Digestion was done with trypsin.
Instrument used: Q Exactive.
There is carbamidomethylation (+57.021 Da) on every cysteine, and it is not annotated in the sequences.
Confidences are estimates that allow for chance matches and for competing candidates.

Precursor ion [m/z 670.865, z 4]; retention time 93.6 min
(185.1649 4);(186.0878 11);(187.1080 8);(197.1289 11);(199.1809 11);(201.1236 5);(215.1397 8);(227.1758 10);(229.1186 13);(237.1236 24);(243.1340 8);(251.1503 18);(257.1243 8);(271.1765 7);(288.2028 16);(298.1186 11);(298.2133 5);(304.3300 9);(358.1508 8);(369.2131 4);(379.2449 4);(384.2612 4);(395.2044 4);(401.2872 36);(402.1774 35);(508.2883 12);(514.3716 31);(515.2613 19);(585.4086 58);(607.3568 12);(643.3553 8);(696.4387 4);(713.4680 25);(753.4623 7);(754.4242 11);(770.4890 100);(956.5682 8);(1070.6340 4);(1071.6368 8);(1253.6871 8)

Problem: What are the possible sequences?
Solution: TYHLKPGTLIEWGNNWGQAILIR
Chance of being right: 0.99
Alternative assignments: none

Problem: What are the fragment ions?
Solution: y(2) at 288.2028, y(3) at 401.2872, y(4) at 514.3716, y(5) at 585.4086, y(6) at 713.4680, y(7) at 770.4890, y(8) at 956.5682, b(3) at 402.1774, b(4) at 515.2613, b(5) at 643.3553, b(11) at 1253.6871, y(2)-NH3 at 271.1765, y(3)-NH3 at 384.2612, y(6)-NH3 at 696.4387, y(7)-NH3 at 753.4623, a(2) at 237.1236, internal-GQ at 186.0878, internal-TL-H2O at 197.1289, internal-LI-CO at 199.1809, internal-TL at 215.1397, internal-LI at 227.1758, internal-IE at 243.1340, internal-HL at 251.1503, internal-GQA at 257.1243, internal-AIL at 298.2133, internal-WGN at 358.1508, internal-PGTL at 369.2131, internal-HLK at 379.2449